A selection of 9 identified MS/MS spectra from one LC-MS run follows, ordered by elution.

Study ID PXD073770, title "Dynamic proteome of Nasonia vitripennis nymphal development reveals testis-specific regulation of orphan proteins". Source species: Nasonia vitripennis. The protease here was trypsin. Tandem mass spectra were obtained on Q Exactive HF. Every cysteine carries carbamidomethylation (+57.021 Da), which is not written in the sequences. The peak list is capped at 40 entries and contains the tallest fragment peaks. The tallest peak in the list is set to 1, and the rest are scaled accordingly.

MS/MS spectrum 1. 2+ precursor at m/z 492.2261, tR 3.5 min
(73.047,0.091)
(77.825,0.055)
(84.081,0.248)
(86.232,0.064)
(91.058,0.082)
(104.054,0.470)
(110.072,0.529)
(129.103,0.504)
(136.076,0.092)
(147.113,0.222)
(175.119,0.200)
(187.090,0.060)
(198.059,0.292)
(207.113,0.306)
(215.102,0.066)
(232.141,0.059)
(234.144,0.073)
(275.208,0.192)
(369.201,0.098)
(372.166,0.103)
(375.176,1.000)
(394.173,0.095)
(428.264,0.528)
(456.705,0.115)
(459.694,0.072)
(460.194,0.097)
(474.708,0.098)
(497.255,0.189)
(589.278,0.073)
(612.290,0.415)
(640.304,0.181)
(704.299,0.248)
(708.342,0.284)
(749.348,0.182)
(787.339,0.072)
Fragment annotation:
175.119: y1
232.141: y2
369.201: y3
497.255: y4
612.290: y5
749.348: y6
375.176: y6²⁺
456.705: y7²⁺
372.166: b3
207.113: a2
110.072: immonium H
136.076: immonium Y
Assignment: AYHDQHGR
Confidence in the match: very high, 99%
Other candidates: -

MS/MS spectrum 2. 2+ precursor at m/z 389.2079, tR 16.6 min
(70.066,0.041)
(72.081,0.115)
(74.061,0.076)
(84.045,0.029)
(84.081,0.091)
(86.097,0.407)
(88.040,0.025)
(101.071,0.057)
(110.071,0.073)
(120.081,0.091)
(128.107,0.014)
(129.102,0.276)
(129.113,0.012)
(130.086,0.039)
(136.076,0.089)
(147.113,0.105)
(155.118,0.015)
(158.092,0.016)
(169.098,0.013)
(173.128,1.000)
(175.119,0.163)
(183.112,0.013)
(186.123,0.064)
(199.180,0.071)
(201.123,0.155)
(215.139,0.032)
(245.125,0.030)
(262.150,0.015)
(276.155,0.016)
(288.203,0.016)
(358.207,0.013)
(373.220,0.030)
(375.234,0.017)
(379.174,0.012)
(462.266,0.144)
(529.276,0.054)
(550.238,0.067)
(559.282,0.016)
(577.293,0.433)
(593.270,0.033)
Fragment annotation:
175.119: y1
262.150: y2
375.234: y3
462.266: y4
577.293: y5
201.123: b2
158.092: y1-NH3
245.125: y2-NH3
358.207: y3-NH3
559.282: y5-H2O
183.112: b2-H2O
173.128: a2
86.097: immonium L/I
88.040: immonium D
129.113: immonium R
Assignment: SLDSLSR
Confidence in the match: very high, 99%
Other candidates: -

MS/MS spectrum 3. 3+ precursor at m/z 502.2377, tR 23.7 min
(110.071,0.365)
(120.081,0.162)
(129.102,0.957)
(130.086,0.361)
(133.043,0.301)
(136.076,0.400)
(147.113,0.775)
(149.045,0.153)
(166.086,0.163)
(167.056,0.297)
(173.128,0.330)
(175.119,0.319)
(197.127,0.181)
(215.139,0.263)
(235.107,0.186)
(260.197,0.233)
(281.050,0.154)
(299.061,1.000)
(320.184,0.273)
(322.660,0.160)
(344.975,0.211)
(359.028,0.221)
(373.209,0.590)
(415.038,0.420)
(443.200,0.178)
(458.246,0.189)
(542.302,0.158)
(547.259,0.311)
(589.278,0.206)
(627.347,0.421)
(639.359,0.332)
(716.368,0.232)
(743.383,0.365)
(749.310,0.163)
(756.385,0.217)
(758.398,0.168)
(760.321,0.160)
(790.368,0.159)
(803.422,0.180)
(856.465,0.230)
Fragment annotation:
147.113: y1
373.209: y3
589.278: y5
749.310: y6
627.347: b5
756.385: b6
129.102: y1-H2O
130.086: y1-NH3
133.043: immonium C(cam)
Assignment: LREIDECTDPEK
Confidence in the match: high, 90%
Other candidates: -

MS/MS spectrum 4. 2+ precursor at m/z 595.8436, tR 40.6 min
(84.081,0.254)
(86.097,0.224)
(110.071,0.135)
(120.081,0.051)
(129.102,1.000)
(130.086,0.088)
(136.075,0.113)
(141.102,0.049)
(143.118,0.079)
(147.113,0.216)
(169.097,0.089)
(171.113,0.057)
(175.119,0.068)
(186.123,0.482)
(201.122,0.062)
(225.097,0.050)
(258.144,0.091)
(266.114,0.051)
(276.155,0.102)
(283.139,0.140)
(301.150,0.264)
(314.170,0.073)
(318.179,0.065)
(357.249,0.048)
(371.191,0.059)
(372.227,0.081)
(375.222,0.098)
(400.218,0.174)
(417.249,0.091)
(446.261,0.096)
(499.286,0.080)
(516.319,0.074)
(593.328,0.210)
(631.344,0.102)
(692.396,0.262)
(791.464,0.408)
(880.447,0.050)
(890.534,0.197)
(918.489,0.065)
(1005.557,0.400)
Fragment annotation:
147.113: y1
276.155: y2
375.222: y3
446.261: y4
593.328: y5
692.396: y6
791.464: y7
890.534: y8
1005.557: y9
186.123: b2
301.150: b3
400.218: b4
499.286: b5
129.102: y1-H2O
130.086: y1-NH3
258.144: y2-H2O
169.097: b2-NH3
283.139: b3-H2O
143.118: internal AV-CO
171.113: internal AV
314.170: internal DVV
318.179: internal VFA
417.249: internal VVFA
84.081: immonium K-NH3
120.081: immonium F
Assignment: GKDVVVFAVEK
Confidence in the match: very high, 99%
Other candidates: -

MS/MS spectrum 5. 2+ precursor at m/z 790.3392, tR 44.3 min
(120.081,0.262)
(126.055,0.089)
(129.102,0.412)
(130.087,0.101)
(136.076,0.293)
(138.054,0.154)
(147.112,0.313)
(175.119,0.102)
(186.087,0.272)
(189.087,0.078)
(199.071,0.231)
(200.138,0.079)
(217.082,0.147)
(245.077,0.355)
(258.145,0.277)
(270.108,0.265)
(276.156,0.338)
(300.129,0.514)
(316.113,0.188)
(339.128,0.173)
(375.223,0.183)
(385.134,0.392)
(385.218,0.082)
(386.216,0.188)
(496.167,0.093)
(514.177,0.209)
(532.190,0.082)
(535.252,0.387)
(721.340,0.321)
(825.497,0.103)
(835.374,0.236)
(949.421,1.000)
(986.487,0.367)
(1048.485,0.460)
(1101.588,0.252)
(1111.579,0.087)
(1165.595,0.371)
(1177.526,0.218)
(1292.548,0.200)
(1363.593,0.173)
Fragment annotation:
147.112: y1
276.156: y2
375.223: y3
535.252: y4
721.340: y5
835.374: y6
949.421: y7
1048.485: y8
1177.526: y9
1292.548: y10
1363.593: y11
217.082: b2
532.190: b5
129.102: y1-H2O
130.087: y1-NH3
258.145: y2-H2O
199.071: b2-H2O
270.108: b3-H2O
385.134: b4-H2O
514.177: b5-H2O
189.087: a2
245.077: internal DE
316.113: internal ADE
Assignment: ESADEVNNWCVEK
Confidence in the match: very high, 99%
Other candidates: -

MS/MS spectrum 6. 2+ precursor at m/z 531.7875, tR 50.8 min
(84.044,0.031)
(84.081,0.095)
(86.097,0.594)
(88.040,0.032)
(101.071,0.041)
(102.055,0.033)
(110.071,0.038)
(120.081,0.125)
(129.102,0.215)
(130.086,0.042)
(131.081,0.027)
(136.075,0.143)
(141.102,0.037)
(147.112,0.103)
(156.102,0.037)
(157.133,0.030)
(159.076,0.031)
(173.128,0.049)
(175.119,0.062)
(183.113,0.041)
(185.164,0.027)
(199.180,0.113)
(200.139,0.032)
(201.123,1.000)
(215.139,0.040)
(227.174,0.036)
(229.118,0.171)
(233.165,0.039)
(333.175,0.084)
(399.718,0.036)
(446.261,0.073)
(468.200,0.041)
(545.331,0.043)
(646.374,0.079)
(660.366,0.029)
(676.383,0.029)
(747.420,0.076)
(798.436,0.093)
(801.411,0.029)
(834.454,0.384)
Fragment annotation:
147.112: y1
333.175: y3
446.261: y4
545.331: y5
646.374: y6
747.420: y7
834.454: y8
229.118: b2
129.102: y1-H2O
130.086: y1-NH3
88.040: a1
201.123: a2
84.044: immonium E-H2O
84.081: immonium K-NH3
86.097: immonium L/I
102.055: immonium E
Assignment: DISTTVLGEK
Confidence in the match: very high, 99%
Other candidates: -

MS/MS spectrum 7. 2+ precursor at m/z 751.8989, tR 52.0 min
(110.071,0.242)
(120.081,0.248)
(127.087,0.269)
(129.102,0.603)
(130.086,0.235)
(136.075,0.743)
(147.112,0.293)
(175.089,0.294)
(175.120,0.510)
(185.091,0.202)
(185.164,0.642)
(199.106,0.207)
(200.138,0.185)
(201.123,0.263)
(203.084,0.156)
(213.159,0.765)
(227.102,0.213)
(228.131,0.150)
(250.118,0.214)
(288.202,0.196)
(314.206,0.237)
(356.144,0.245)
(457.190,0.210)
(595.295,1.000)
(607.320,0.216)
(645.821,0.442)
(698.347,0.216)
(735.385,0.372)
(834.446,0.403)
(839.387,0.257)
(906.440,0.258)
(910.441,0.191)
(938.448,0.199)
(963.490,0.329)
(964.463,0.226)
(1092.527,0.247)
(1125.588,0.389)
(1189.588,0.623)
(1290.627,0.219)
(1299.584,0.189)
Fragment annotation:
175.120: y1
288.202: y2
607.320: y5
735.385: y6
834.446: y7
963.490: y8
1092.527: y9
1189.588: y10
595.295: y10²⁺
1290.627: y11
645.821: y11²⁺
213.159: b2
314.206: b3
1125.588: y10-CH4SO
185.164: a2
199.106: internal TP
200.138: internal VQ-CO
201.123: internal VT
227.102: internal PE
228.131: internal VQ
356.144: internal PEE
457.190: internal TPEE
Assignment: IVTPEEVQTAM(ox)LR
Confidence in the match: very high, 99%
Other candidates: -

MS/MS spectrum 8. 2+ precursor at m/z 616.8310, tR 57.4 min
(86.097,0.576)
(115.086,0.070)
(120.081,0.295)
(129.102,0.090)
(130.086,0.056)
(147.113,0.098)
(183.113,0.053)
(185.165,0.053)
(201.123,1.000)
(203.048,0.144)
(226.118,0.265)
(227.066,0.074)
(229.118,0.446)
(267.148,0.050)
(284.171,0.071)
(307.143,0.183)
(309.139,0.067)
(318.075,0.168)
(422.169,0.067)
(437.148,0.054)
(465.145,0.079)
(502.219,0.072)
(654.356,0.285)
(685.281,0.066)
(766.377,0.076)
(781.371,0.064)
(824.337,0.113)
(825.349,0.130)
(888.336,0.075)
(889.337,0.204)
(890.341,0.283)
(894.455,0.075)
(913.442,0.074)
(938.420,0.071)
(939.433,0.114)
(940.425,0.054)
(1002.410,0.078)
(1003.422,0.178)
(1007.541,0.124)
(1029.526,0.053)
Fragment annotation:
147.113: y1
781.371: y6
894.455: y7
1007.541: y8
226.118: b2
129.102: y1-H2O
130.086: y1-NH3
86.097: immonium L/I
Assignment: PQIIDLQYDK
Confidence in the match: high, 90%
Other candidates: -

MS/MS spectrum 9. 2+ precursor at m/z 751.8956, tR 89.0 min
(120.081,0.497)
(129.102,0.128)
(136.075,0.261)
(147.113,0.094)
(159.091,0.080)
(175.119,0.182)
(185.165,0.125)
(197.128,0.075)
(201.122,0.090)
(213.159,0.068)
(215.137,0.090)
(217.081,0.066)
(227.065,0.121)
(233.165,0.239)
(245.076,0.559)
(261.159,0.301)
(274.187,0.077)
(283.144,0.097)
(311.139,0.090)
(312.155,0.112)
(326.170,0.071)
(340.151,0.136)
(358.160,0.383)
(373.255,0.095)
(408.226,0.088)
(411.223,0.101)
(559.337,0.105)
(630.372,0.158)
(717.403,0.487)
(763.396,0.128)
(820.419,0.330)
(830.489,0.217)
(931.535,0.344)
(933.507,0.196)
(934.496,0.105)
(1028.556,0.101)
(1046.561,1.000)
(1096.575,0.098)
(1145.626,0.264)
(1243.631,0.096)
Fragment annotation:
175.119: y1
274.187: y2
373.255: y3
559.337: y4
630.372: y5
717.403: y6
830.489: y7
931.535: y8
1046.561: y9
1145.626: y10
245.076: b2
358.160: b3
1028.556: y9-H2O
227.065: b2-H2O
340.151: b3-H2O
217.081: a2
185.165: internal LV-CO
197.128: internal TL-H2O
201.122: internal LS
213.159: internal LV
215.137: internal TL
159.091: immonium W
Assignment: EDLVDTLSAWVVR
Confidence in the match: very high, 99%
Other candidates: -